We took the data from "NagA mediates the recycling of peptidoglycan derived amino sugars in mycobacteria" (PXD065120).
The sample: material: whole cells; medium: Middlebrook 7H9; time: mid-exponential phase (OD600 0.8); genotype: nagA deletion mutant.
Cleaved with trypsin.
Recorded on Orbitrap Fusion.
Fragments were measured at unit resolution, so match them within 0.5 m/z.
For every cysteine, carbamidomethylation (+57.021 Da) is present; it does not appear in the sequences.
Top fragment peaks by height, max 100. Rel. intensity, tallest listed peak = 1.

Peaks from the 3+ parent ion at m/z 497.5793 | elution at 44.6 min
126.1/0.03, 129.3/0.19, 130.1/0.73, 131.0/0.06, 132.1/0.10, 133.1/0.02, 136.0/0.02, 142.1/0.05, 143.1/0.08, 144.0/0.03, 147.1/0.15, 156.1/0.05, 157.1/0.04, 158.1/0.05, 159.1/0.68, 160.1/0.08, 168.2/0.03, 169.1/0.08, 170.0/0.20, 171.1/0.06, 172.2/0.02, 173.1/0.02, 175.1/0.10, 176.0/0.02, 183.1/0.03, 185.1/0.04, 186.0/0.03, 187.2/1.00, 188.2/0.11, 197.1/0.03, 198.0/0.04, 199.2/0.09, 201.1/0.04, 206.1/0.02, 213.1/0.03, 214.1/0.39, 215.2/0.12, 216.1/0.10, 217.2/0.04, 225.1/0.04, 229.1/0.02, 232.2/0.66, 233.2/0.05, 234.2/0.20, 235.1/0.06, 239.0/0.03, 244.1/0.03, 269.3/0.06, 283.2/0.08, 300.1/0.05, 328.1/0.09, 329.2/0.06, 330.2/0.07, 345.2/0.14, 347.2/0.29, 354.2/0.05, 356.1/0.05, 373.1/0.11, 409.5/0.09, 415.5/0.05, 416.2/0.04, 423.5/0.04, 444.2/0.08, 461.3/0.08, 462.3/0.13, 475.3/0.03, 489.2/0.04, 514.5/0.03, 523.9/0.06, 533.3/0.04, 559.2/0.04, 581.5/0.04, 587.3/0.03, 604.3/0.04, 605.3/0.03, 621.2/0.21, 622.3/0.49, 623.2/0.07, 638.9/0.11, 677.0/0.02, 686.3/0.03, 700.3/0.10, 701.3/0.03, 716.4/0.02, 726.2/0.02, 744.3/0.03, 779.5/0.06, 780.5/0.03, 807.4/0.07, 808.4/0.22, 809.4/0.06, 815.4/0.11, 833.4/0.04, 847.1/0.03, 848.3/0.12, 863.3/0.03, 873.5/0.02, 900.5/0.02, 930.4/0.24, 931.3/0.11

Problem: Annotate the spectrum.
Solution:
147.1  y1 +K
234.2  y2 +S
347.2  y3 +L
462.3  y4 +D
533.3  y5 +A
833.4  y7 +NW
638.9  y11++
130.1  y1-NH3
444.2  y4-H2O
187.2  a2
159.1  imm. W

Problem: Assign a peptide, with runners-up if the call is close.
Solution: {"TLDDGRNWADLSK": "99%"}

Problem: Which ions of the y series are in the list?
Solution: y1, y2, y3, y4, y5, y7 and y11.

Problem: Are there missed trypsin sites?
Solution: 1, namely after R6.